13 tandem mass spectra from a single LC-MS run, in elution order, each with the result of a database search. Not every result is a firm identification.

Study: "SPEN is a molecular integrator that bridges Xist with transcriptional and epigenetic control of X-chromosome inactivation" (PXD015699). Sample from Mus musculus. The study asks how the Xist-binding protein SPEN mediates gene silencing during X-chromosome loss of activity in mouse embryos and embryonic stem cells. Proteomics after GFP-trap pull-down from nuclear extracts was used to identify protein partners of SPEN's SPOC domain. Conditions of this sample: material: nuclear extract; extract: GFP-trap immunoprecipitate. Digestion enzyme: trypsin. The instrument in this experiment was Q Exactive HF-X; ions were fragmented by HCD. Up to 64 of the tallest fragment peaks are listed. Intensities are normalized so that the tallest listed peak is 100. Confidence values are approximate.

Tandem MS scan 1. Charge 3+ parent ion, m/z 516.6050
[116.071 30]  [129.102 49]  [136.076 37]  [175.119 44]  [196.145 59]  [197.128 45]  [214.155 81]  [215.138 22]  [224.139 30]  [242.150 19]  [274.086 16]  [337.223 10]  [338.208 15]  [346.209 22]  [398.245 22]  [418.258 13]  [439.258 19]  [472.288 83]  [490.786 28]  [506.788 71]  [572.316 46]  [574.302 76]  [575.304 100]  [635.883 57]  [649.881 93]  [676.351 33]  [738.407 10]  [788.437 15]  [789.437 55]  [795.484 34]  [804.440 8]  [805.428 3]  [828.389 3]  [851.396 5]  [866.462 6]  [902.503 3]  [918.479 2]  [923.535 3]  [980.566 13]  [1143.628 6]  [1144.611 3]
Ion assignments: y1 (175.12); y7 (795.48); y7++ (398.25); y9 (923.54); y10 (980.57); y10++ (490.79); y11 (1143.63); y11++ (572.32); b3-H2O (274.09); Y immonium (136.08)
What it could be:
- STCIYGGAPKGPQIR - 90%
Mods: none; Bonds covered: 5 of 14; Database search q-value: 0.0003

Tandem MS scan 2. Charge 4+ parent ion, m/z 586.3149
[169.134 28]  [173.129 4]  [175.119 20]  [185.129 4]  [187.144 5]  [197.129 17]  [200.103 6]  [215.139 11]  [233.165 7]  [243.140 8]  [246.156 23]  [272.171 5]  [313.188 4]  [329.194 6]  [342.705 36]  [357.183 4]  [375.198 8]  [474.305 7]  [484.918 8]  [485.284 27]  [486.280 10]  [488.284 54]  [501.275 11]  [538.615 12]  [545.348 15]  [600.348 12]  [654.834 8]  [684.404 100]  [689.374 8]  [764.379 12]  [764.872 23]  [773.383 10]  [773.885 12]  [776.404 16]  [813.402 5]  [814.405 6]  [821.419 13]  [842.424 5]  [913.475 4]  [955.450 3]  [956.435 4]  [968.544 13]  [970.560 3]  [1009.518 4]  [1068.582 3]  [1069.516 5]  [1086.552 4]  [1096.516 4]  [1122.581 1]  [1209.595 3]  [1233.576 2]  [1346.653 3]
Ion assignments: y1 (175.12); y2 (246.16); y3 (375.20); y4 (488.28); y6 (684.40); y6++ (342.71); b2 (200.10); b3 (313.19); b10 (1086.55); b14++ (773.38); b9-H2O (955.45); b9-NH3 (956.44); b10-NH3 (1069.52); b14-H2O++ (764.38); b14-NH3++ (764.87); b15-NH3++ (821.42); int(PV-CO) (169.13); int(AL) (185.13); int(PV) (197.13); b14++ iso1 (773.89)
What it could be:
- QALHSGQNHLKEMAIPVLEAR - 90%
Mods: none; Bonds covered: 9 of 20; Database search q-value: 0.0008; Protein match: Delta-1-pyrroline-5-carboxylate synthase (Aldh18a1, Q9Z110)

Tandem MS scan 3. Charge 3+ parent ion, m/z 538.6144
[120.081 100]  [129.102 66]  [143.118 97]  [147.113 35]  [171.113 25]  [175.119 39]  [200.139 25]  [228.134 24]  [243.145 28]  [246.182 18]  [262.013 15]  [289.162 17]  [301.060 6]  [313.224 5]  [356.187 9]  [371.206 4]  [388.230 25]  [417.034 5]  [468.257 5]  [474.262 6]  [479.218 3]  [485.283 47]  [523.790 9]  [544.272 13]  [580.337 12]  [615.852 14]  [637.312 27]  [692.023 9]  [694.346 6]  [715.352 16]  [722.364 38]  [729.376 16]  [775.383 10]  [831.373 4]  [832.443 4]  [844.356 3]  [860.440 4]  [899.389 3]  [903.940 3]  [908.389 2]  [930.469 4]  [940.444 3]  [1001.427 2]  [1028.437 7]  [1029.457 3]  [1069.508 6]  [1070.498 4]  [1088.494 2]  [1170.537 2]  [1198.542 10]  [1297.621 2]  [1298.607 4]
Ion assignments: y1 (147.11); y2 (246.18); y7 (729.38); y10++ (544.27); y11++ (637.31); y13++ (722.36); b2 (171.11); b3 (228.13); y1-H2O (129.10); y7-H2O++ (356.19); a2 (143.12); a3 (200.14)
What it could be:
- GIGLWSRDPGAEEVK - 99%
Mods: none; Bonds covered: 7 of 14; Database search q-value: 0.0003; Protein match: Mediator of DNA damage checkpoint protein 1 (Mdc1, Q5PSV9)

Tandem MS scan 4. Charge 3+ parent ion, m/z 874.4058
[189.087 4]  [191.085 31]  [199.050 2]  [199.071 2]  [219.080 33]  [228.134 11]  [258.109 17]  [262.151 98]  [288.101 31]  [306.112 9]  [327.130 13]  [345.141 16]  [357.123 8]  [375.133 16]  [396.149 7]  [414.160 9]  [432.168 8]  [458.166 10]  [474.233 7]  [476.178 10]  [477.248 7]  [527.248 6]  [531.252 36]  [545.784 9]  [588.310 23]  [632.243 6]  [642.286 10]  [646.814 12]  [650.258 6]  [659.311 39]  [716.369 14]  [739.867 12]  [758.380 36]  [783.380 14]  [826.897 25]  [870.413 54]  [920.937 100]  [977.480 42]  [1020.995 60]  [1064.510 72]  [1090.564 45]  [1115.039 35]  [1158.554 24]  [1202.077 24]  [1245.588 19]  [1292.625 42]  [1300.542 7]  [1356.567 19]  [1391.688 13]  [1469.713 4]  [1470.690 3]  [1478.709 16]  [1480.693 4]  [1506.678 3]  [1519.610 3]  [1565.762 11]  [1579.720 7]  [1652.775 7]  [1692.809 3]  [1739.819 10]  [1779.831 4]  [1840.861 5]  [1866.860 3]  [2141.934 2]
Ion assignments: y2 (262.15); y4 (474.23); y5 (531.25); y6 (659.31); y7 (758.38); y10 (1090.56); y10++ (545.78); y12 (1292.63); y12++ (646.81); y13 (1391.69); y14++ (739.87); y15 (1565.76); y15++ (783.38); y16 (1652.78); y16++ (826.90); y17 (1739.82); y17++ (870.41); y18 (1840.86); y18++ (920.94); y19++ (977.48); y20++ (1021.00); y21++ (1064.51); y22++ (1115.04); y23++ (1158.55); y24++ (1202.08); y25++ (1245.59); b2 (219.08); b3 (306.11); y6-NH3 (642.29); b3-H2O (288.10); b4-H2O (375.13); b5-H2O (476.18); a2 (191.09); int(ST) (189.09); int(VQ) (228.13)
What it could be:
- MSSSTSSLTSSSSVSDGFKVQGPDSR - 99%
Mods: none; Bonds covered: 20 of 25; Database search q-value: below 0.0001; Protein match: Protein TANC1 (Tanc1, Q0VGY8)

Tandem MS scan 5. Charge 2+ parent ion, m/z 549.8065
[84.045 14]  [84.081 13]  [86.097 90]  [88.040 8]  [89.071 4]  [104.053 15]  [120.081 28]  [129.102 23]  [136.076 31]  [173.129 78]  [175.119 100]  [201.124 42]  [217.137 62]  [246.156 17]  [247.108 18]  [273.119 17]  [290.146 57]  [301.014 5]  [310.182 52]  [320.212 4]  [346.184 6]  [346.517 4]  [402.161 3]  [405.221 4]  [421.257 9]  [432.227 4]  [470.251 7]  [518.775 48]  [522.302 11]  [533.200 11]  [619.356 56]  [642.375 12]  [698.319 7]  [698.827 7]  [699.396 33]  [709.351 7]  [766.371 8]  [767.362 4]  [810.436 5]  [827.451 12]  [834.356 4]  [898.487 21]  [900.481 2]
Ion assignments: y1 (175.12); y2 (246.16); y5 (642.38); y6 (699.40); y7 (827.45); y8 (898.49); b2 (201.12); y7-NH3 (810.44); a2 (173.13); Q-NH3 immonium (84.05); L/I immonium (86.10)
What it could be:
- SLAQGPWIAR - 99%
Mods: none; Bonds covered: 6 of 9; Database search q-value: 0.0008; Protein match: Zinc finger protein 296 (Znf296, E9Q6W4)

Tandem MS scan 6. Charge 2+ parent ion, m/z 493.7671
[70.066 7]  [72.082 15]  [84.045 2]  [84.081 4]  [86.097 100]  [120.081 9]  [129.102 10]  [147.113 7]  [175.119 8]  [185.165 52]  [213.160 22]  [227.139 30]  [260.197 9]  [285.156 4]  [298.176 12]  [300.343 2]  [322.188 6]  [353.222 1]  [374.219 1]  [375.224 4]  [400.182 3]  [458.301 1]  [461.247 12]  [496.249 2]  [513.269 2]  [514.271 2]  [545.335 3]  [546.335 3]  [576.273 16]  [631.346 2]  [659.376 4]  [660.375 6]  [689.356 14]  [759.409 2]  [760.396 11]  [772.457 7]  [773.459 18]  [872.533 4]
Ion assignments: y1 (175.12); y3 (374.22); y4 (461.25); y5 (576.27); y6 (689.36); y7 (760.40); b2 (227.14); b3 (298.18); Q-NH3 immonium (84.05); L/I immonium (86.10)
What it could be:
- (+42.01)-ALALDSAQR - 99%
Mods: acetylation on the N-terminus; Bonds covered: 6 of 8; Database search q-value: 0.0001; Protein match: Zinc finger and SCAN domain containing 26 (Zscan26, F8WJ31)

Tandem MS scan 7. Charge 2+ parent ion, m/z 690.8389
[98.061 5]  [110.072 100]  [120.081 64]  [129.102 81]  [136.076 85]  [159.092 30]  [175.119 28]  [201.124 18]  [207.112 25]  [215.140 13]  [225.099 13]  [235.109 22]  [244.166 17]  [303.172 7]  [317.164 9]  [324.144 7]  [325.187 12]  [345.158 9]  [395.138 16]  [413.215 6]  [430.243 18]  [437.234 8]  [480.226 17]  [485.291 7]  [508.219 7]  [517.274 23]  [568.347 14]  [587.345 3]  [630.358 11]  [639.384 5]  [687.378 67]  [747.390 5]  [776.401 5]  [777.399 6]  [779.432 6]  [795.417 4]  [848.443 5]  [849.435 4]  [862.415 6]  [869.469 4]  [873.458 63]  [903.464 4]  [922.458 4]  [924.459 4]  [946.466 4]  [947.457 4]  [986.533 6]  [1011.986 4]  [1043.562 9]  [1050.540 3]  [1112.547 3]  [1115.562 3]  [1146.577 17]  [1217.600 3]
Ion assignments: y1 (175.12); y4 (430.24); y5 (517.27); y6 (630.36); y7 (687.38); y8 (873.46); y8++ (437.23); y9 (986.53); y10 (1043.56); y11 (1146.58); y12 (1217.60); b2 (235.11); b4 (395.14); b5 (508.22); y4-NH3 (413.22); a2 (207.11); a5 (480.23); int(LS) (201.12); int(ACGL) (345.16); Y immonium (136.08); W immonium (159.09)
What it could be:
- YACGLWGLSPASR - 99%
Mods: none; Bonds covered: 10 of 12; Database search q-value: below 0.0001; Protein match: Splicing factor 1 (Sf1, D3YZC9)

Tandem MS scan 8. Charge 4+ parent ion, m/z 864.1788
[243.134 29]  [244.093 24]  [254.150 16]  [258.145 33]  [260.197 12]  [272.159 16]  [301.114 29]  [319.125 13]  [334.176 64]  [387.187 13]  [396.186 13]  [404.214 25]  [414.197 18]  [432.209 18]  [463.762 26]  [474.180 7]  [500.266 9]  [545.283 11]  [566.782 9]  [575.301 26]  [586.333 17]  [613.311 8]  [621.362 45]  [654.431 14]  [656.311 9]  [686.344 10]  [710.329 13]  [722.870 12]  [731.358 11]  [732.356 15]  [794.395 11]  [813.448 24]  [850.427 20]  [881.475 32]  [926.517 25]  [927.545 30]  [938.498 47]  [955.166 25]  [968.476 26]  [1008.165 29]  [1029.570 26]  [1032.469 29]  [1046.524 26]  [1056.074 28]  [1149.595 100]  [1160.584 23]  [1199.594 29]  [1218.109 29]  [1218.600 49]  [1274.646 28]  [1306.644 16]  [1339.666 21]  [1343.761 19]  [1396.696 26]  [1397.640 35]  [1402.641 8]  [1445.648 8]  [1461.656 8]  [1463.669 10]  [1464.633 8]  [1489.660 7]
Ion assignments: y8 (926.52); y8++ (463.76); y13++ (722.87); y20++ (1160.58); y21++ (1218.11); y22++ (1274.65); b3 (334.18)
What it could be:
- GYLVTQDELDQTLEEFKAQFGDKPSEGRPR - 60%

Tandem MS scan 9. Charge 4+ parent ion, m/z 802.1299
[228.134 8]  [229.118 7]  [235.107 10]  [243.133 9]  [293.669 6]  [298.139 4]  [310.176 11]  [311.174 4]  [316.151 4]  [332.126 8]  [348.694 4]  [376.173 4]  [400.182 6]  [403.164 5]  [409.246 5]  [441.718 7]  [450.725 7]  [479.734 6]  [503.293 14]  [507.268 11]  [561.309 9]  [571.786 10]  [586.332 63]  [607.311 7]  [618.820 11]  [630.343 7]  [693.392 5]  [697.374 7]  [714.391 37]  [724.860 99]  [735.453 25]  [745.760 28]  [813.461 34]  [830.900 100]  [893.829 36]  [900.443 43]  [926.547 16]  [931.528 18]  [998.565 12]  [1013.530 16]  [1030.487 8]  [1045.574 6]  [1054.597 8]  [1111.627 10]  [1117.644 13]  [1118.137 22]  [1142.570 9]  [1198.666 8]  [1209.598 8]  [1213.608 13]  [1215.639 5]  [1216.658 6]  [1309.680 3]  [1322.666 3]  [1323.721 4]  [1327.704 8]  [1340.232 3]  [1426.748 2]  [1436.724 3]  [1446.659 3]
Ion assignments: y5 (503.29); y10++ (561.31); y11++ (618.82); y13++ (724.86); y15++ (830.90); y19++ (1030.49); b2 (235.11); b14 (1446.66); int(GAV) (228.13); int(LGND) (400.18)
What it could be:
- SFLGNDDIGNLDGQVPDPDDLARYDTGAVR - 90%
Mods: none; Bonds covered: 8 of 29; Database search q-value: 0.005; Protein match: E3 SUMO-protein ligase RanBP2 (Ranbp2, Q9ERU9)

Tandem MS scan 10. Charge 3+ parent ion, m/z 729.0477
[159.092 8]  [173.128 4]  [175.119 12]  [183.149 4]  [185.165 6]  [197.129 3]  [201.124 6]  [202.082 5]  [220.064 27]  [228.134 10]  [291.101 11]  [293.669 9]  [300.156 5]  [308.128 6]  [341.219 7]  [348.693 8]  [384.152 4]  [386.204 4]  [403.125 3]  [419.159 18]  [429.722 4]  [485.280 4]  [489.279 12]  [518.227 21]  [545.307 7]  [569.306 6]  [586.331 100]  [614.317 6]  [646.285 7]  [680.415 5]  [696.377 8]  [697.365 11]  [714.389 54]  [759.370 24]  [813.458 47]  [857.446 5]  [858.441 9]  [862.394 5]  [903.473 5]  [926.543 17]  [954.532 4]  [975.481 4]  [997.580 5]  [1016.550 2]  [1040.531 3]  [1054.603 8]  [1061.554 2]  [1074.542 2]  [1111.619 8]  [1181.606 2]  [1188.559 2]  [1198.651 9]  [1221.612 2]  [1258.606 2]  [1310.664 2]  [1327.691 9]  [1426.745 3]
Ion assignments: y1 (175.12); y11 (1327.69); y12 (1426.75); b6 (646.29); b7 (759.37); b8 (858.44); y11-NH3 (1310.66); b10-H2O (1040.53); b11-NH3 (1188.56)
What it could be:
- M(+15.99)NTSPVLVTVM(+15.99)LLFMLGMR - 35%
- M(+15.99)NTSPVLVTVMLLFM(+15.99)LGMR - 20%

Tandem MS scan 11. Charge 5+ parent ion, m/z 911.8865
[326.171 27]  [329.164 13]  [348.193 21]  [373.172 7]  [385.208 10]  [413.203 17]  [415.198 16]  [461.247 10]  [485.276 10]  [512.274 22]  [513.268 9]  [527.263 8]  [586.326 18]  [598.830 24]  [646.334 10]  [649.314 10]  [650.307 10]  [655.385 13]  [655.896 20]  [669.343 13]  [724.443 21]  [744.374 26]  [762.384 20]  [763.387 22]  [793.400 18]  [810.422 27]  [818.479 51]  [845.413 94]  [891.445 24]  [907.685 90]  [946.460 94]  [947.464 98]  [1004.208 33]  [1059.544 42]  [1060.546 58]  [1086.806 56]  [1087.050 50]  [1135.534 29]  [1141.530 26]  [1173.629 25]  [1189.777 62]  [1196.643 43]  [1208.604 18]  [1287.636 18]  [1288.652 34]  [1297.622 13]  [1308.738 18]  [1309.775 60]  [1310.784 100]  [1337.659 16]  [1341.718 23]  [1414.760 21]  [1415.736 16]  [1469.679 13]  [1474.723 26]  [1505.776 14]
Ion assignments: y10 (1196.64); y10++ (598.83); y12 (1414.76); b7 (810.42); b11 (1208.60); b6-NH3 (646.33); b7-NH3 (793.40); b13-H2O (1415.74)
What it could be:
- QANLVHFPPGFQPIPCKPLFFDLALNHVAFPPLEDKLEQK - 60%

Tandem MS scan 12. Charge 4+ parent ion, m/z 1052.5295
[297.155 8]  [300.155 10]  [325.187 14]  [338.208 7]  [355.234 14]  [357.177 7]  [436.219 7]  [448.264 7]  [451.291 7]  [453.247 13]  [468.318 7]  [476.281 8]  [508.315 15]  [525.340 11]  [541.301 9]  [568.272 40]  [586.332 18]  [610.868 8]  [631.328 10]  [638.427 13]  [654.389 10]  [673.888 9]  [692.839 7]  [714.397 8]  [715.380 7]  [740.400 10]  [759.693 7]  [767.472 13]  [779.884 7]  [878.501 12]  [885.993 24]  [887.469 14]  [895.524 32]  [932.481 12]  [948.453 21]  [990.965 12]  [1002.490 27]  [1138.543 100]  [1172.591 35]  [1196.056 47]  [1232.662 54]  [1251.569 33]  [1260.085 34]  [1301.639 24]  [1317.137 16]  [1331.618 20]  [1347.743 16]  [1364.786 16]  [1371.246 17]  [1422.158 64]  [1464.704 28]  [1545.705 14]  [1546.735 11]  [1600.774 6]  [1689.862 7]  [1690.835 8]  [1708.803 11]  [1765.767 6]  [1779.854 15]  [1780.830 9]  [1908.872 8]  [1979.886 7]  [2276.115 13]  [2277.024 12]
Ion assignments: y4 (568.27); y10 (1331.62); y13 (1708.80); y14 (1779.85); y15 (1908.87); y16 (1979.89); y19++ (1138.54); y20++ (1196.06); y21++ (1260.09); y24++ (1422.16); y24+++ (948.45); b3 (355.23); b4 (468.32); b5 (525.34); b6 (638.43); b8 (895.52); b12 (1364.79); y21-NH3++ (1251.57); b3-NH3 (338.21); b4-NH3 (451.29); b5-NH3 (508.32); b8-NH3 (878.50); b12-NH3 (1347.74); int(PAQ) (297.16); int(PNI) (325.19); int(LNE) (357.18); int(PNIQ) (453.25)
What it could be:
- QILLGIQELLNEPNIQDPAQAEAYTIYCQNRVEYEK - 90%
Mods: none; Bonds covered: 15 of 35; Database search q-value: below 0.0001; Protein match: SUMO-conjugating enzyme UBC9 (Ube2i, P63280)

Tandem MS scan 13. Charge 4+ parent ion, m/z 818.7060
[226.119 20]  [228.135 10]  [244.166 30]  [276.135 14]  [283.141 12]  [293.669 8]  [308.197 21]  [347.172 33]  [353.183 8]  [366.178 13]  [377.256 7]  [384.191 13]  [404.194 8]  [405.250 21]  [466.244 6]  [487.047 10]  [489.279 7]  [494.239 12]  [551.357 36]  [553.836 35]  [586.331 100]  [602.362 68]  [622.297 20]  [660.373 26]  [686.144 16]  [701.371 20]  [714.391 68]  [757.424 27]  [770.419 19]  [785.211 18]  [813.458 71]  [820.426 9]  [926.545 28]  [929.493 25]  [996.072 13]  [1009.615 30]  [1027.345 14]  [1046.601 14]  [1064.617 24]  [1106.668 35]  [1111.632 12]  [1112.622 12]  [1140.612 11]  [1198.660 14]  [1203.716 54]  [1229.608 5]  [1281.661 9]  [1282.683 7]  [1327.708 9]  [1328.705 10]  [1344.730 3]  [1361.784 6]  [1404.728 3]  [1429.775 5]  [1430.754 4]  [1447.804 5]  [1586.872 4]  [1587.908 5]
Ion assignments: y2 (244.17); y5 (551.36); y9 (1009.62); y10 (1106.67); y10++ (553.84); y11 (1203.72); y11++ (602.36); y13 (1361.78); y15 (1586.87); y19++ (996.07); y20++ (1046.60); b3 (347.17); b4 (494.24); b5 (622.30); b8 (929.49); b12 (1281.66); a4 (466.24); int(PQG) (283.14); int(PPL) (308.20); int(PPGT) (353.18); int(PQGT) (384.19); int(QFQ) (404.19); int(PPLP) (405.25)
What it could be:
- AFQFQPPLPPGTPPPLPQGTPPPLFTPPLPK - 90%
Mods: none; Bonds covered: 13 of 30; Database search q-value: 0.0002; Protein match: Zinc finger CCHC domain-containing protein 8 (Zcchc8, Q9CYA6)